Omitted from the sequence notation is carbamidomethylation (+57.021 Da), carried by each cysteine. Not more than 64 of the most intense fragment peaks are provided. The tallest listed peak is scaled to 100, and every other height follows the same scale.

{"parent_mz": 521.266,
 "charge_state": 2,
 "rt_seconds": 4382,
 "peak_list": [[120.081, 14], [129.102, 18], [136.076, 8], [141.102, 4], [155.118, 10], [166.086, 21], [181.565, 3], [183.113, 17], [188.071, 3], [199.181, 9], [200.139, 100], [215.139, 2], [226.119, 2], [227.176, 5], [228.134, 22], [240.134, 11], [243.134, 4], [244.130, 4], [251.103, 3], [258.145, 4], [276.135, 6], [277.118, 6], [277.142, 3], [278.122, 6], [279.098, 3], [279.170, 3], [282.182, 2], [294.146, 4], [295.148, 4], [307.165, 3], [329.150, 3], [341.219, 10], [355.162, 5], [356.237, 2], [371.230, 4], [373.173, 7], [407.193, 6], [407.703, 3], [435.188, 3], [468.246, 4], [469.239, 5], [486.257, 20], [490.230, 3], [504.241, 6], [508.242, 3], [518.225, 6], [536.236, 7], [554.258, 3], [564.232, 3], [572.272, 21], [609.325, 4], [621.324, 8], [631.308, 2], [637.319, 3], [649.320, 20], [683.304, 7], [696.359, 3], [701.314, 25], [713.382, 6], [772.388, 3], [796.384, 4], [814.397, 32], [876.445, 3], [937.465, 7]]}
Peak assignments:
mz,ion
166.086,y1
329.150,y2
572.272,y4
701.314,y5
814.397,y6
407.703,y6^2
228.134,b2
341.219,b3
713.382,b6
876.445,b7
554.258,y4-18
683.304,y5-18
796.384,y6-18
696.359,b6-17
200.139,a2
199.181,internal LL-28
215.139,internal LE-28
227.176,internal LL
240.134,internal EK-18
243.134,internal LE
244.130,internal KD
251.103,internal DY-28
258.145,internal EK
279.098,internal DY
355.162,internal EKD-18
371.230,internal LEK
373.173,internal EKD
407.193,internal KDY
486.257,internal LEKD
536.236,internal EKDY
120.081,immonium F
136.076,immonium Y
Peptide call: NLLEKDYF
How sure: firm
Close rivals: nothing close
Modified residues: none | Molecular formula: C49H72N10O15 | Matched intensity: 68% | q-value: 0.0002 | Precursor neutral mass: 1040.517 Da | Residues whose order the peaks leave open: N1-L2, K5-D6

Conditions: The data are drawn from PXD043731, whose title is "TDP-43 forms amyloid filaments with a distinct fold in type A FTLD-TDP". Material from Homo sapiens was analysed. The sample was digested using chymotrypsin. Note that the data were acquired on Orbitrap Eclipse with HCD fragmentation.